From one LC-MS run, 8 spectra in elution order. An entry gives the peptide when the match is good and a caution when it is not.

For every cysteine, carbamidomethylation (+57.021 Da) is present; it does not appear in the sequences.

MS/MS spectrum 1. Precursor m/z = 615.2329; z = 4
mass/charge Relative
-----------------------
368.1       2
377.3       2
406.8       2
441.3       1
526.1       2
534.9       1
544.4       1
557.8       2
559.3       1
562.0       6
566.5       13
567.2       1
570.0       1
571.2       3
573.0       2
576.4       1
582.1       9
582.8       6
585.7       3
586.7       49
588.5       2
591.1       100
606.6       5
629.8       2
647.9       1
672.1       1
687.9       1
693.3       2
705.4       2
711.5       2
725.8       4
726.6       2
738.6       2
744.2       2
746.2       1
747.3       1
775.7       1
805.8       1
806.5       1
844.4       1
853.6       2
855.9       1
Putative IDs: no confident match

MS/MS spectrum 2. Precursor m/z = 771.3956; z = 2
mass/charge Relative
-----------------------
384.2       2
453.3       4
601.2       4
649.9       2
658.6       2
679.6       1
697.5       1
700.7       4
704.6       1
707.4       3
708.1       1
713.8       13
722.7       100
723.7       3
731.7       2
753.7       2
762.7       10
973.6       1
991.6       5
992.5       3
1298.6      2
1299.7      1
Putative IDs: {"RVKS[+79.9663]PEPVTSHPK": "probable, 85%"}
Chemical formula: C64H109N20O22P; Intensity explained: 78%; Taxon: Mus musculus
Marked peaks: 991.6 is y9 | 384.2 is b3 +RVK | 1298.6 is b11 | 453.3 is b4-H3PO4 | 679.6 is b6-H3PO4 | 601.2 is b11-H3PO4^2 | 722.7 is precursor-H3PO4^2 | 762.7 is precursor-H2O^2 | 992.5 is y9 isotope | 1299.7 is b11 isotope

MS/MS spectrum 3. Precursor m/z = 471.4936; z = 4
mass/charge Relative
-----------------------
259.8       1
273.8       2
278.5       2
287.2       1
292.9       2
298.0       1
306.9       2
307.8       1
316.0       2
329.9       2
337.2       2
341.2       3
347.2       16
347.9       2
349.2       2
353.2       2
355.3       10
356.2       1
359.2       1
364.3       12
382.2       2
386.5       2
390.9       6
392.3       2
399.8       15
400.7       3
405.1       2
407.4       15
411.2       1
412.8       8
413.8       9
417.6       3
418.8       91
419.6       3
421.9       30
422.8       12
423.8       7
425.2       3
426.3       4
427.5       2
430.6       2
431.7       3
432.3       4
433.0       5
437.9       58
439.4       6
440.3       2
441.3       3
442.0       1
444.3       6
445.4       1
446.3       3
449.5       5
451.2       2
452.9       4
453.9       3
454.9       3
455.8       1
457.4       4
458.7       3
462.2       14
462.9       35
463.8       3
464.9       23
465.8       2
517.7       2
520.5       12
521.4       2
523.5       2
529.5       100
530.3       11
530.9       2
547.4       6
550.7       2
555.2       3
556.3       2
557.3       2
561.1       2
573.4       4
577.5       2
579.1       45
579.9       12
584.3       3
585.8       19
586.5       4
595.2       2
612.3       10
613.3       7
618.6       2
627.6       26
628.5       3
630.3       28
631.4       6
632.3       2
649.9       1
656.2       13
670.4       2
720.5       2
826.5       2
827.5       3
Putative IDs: none found

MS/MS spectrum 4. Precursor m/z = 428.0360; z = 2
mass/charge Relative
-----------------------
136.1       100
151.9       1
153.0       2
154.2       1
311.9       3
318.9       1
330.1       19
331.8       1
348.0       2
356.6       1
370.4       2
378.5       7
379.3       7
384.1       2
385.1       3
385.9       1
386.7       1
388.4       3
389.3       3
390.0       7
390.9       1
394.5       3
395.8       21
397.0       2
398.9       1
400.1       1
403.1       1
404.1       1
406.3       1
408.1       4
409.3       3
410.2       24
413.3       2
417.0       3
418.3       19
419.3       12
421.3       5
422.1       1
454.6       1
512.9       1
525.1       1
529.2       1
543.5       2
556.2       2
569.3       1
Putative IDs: no confident match

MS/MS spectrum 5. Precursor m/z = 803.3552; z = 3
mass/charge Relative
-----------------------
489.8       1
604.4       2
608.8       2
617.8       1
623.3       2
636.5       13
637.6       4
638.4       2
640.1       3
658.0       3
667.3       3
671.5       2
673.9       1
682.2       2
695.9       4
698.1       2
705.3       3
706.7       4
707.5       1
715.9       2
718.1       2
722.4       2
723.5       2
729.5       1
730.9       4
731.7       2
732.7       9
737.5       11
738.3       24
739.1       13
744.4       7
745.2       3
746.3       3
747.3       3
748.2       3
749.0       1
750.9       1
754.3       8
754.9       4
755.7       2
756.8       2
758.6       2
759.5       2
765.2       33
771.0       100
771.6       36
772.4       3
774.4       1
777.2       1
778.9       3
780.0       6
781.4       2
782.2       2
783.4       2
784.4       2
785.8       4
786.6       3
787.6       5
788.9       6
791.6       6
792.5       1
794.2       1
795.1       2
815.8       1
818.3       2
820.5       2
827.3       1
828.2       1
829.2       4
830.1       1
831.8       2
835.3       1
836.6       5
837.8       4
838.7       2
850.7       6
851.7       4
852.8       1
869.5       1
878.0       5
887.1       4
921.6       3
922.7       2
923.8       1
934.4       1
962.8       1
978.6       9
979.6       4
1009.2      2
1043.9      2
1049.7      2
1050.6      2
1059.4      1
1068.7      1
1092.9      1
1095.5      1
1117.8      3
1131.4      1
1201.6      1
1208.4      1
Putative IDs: {"S[+79.9663]HS[+79.9663]RQASTDAGTAGALTPQHVR": "unlikely, 30%", "SHS[+79.9663]RQAS[+79.9663]TDAGTAGALTPQHVR": "unlikely, 25%", "S[+79.9663]HSRQAS[+79.9663]TDAGTAGALTPQHVR": "unlikely, 20%", "SHS[+79.9663]RQAST[+79.9663]DAGTAGALTPQHVR": "unlikely, 10%"}
Too few site-determining ions to place the modification firmly.
Taxon: Mus musculus
Marked peaks under the best match: 636.5 is y5 | 737.5 is y6 +T | 850.7 is y7 +L | 921.6 is y8 +A | 978.6 is y9 +G | 1049.7 is y10 +A | 791.6 is y16^2 | 715.9 is b13^2 | 744.4 is b14^2 +G | 738.3 is b5-H2O | 730.9 is b15-H3PO4^2 | 787.6 is b16-H3PO4^2 | 771.0 is precursor-H3PO4^3 | 637.6 is y5 isotope | 851.7 is y7 isotope | 979.6 is y9 isotope

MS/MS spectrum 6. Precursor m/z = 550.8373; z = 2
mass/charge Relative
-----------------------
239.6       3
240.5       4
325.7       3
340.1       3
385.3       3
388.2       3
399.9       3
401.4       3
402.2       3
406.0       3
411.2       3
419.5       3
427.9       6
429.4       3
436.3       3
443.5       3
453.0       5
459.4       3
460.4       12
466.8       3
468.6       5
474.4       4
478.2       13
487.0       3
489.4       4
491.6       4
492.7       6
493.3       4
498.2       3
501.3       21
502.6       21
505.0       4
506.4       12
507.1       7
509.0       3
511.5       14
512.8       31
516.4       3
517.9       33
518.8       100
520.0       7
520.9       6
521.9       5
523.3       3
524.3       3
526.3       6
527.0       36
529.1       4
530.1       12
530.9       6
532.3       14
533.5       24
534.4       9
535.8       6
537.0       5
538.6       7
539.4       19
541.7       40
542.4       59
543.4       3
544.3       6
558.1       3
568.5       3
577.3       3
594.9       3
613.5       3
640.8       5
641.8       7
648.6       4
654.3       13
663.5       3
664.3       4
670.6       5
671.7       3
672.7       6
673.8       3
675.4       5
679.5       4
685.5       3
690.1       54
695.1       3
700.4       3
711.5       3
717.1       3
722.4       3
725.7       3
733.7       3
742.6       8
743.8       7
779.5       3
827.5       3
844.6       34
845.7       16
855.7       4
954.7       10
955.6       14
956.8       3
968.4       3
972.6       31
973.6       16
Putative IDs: {"KQTALAELVK": "probable, 95%"}
Chemical formula: C49H89N13O15; Intensity explained: 21%; Taxon: Mus musculus
Marked peaks: 844.6 is y8 | 972.6 is y9 +Q | 429.4 is b4 | 613.5 is b6 +LA | 742.6 is b7 +E | 855.7 is b8 +L | 954.7 is b9 +V | 955.6 is y9-NH3 | 411.2 is b4-H2O | 401.4 is a4 | 478.2 is b9^2 or y9-H2O^2 | 541.7 is precursor-H2O^2 | 845.7 is y8 isotope | 973.6 is y9 isotope

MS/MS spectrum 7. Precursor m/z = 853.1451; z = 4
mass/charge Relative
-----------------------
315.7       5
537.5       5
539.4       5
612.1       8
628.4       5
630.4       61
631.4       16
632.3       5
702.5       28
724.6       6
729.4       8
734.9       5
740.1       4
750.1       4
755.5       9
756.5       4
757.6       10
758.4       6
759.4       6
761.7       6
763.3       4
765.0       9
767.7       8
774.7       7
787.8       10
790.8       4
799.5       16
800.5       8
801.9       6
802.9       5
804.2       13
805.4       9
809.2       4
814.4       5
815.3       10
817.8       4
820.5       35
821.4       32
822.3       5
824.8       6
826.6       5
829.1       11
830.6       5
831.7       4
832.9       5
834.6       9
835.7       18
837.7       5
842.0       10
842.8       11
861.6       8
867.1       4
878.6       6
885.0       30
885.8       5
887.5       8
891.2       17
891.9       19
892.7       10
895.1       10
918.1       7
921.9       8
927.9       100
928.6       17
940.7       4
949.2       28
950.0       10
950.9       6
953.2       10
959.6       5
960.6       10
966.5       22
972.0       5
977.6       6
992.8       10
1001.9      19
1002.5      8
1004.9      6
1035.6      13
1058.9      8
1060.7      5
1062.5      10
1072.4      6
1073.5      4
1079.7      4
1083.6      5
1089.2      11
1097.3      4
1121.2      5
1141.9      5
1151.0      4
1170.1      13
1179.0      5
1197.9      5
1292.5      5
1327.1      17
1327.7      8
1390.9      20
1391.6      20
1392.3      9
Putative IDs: {"RLSLT[+79.9663]PDPEKGEPPALDPESQGGEAQPPECK": "possible, 60%", "RLS[+79.9663]LTPDPEKGEPPALDPESQGGEAQPPECK": "unlikely, 30%"}
Too few site-determining ions to place the modification firmly.
Taxon: Mus musculus
Marked peaks under the best match: 630.4 is y5 | 829.1 is y7 +AQ | 1089.2 is b9 | 834.6 is b15^2 | 891.2 is b16^2 +L | 949.2 is b17^2 +D | 1197.9 is b22^2 | 885.0 is b25^3 +GEA | 1390.9 is b26^2 +Q | 927.9 is b26^3 | 612.1 is y5-H2O | 740.1 is y6-H2O | 750.1 is b14-H3PO4^2 | 631.4 is y5 isotope

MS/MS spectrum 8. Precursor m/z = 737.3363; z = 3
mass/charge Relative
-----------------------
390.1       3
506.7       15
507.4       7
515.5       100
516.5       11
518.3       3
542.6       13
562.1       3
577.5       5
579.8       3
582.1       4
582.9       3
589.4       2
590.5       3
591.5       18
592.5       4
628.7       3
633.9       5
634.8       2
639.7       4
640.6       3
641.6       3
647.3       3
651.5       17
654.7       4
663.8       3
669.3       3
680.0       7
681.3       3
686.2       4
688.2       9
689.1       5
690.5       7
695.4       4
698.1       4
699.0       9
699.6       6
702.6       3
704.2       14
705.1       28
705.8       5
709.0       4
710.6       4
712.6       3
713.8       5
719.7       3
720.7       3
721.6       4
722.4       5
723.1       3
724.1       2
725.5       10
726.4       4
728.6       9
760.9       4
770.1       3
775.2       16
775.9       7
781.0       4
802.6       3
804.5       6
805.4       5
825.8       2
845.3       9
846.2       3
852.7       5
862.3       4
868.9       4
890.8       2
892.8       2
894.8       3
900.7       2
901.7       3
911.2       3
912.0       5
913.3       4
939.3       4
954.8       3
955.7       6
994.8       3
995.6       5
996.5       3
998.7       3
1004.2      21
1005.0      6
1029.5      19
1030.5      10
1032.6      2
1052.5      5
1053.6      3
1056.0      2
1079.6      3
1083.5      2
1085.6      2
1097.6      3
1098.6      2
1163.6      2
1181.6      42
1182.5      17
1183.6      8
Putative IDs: {"AFSES[+79.9663]HISLEPQNTQAWGK": "possible, 55%", "AFSESHIS[+79.9663]LEPQNTQAWGK": "unlikely, 35%", "AFS[+79.9663]ESHISLEPQNTQAWGK": "unlikely, 5%"}
Too few site-determining ions to place the modification firmly.
Taxon: Mus musculus
Marked peaks under the best match: 589.4 is y5 | 690.5 is y6 +T | 804.5 is y7 +N | 1029.5 is y9 +PQ | 515.5 is y9^2 | 1052.5 is b9 | 1181.6 is b10 +E | 591.5 is b10^2 | 704.2 is b12^2 +PQ | 1004.2 is b17^2 | 542.6 is b10-H3PO4^2 | 705.1 is precursor-H3PO4^3 | 1030.5 is y9 isotope | 1053.6 is b9 isotope | 1182.5 is b10 isotope

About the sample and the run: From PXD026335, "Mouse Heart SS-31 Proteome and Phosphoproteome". This sample is of Mus musculus origin. Recorded for this sample: material: heart; extract: phosphopeptide enrichment (Fe-IMAC); method: LTQ Orbitrap Velos, CID ion trap MS/MS. Proteolysis was carried out with trypsin. Fragment ions were generated by CID. MS2 resolution: low (0.5 m/z tolerance).